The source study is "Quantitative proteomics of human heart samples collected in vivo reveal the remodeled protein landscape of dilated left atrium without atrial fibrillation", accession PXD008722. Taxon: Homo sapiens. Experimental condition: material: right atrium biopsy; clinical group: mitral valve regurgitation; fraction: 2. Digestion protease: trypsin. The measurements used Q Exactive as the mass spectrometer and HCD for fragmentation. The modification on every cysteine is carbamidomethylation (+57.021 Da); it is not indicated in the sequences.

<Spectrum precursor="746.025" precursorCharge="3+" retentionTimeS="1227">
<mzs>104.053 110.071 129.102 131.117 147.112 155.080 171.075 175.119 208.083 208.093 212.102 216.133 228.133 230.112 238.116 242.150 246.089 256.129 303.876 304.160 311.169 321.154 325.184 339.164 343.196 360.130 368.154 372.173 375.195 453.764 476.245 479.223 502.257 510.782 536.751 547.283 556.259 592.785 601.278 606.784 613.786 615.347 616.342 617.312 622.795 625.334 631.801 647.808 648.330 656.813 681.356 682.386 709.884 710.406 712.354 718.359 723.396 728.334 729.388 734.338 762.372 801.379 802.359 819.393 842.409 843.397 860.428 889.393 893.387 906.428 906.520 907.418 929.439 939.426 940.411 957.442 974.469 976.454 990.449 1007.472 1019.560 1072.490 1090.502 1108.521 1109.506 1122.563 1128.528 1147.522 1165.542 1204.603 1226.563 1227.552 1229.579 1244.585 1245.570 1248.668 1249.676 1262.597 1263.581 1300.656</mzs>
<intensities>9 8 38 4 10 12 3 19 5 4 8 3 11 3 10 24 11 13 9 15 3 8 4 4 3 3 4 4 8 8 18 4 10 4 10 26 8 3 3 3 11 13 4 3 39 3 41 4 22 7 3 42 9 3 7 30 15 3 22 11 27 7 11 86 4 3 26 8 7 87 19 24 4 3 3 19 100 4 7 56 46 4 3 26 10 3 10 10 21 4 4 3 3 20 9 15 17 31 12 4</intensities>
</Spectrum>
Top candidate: KSTGQLNMNPGTTSGNTATAER
Probability correct: 99%
Theoretical neutral mass: 2235.0550 Da; Explained intensity: 66%; Bond coverage: 18 of 21; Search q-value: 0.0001; Organism: Homo sapiens; Neutral mass: 2235.053 Da; Residues whose order the peaks leave open: K1-S2, T3-Q5
Peak assignments:
immonium M	104.053
int. PG	155.080
y1	175.119
int. NP	212.102
b2	216.133
int. LN	228.133
y4-NH3(2+)	230.112
int. PGT-H2O	238.116
int. QL	242.150
int. NM	246.089
int. PGT	256.129
y2	304.160
int. NMN	360.130
y3	375.195
y4	476.245
b9-NH3(2+)	479.223
b5	502.257
y5	547.283
b11-NH3(2+)	556.259
b12-NH3(2+)	606.784
b6	615.347
y13-H2O(2+)	622.795
y13(2+)	631.801
y6	648.330
b13-H2O(2+)	656.813
b7-NH3	712.354
b7	729.388
y7	762.372
y8-H2O	801.379
y8-NH3	802.359
y8	819.393
b8-H2O	842.409
b8-NH3	843.397
b8	860.428
y9-NH3	889.393
y9	906.428
b9-NH3	957.442
b9	974.469
y10-NH3	990.449
y10	1007.472
y11-H2O	1090.502
y11	1108.521
y12-H2O	1147.522
y12	1165.542
b12	1229.579
y13-H2O	1244.585
y13-NH3	1245.570
y13	1262.597